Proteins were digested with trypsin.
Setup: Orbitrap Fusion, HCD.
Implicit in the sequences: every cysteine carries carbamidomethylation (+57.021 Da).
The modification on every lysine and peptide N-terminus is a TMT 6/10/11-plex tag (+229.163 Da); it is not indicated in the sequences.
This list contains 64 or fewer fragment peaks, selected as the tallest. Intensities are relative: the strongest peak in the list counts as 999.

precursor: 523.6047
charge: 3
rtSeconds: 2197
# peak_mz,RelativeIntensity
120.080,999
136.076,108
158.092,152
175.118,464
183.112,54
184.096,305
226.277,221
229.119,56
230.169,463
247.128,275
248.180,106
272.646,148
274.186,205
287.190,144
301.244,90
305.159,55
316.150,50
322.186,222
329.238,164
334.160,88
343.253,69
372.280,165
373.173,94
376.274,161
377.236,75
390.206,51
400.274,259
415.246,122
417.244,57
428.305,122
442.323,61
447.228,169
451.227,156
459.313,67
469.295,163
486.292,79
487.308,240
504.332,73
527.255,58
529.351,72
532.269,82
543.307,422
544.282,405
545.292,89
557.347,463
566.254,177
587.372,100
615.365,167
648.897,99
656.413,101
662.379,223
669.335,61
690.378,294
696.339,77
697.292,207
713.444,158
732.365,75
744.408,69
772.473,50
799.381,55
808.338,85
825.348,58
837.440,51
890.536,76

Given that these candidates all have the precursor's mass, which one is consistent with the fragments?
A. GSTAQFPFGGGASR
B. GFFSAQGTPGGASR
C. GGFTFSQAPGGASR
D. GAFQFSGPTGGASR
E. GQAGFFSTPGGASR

Answer: E
Ion matches (b and y): 4 for A, 7 for B, 6 for C, 4 for D and 12 for E.

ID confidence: 0.99
Fragment annotation:
m/z 120.080: F immonium
m/z 158.092: y1-NH3
m/z 175.118: y1
m/z 230.169: whole tag
m/z 272.646: y6++
m/z 287.190: b1
m/z 390.206: y4
m/z 415.246: b2
m/z 447.228: y5
m/z 486.292: b3
m/z 527.255: y6-NH3
m/z 543.307: b4
m/z 544.282: y6
m/z 662.379: a5
m/z 690.378: b5
m/z 732.365: y8
m/z 837.440: b6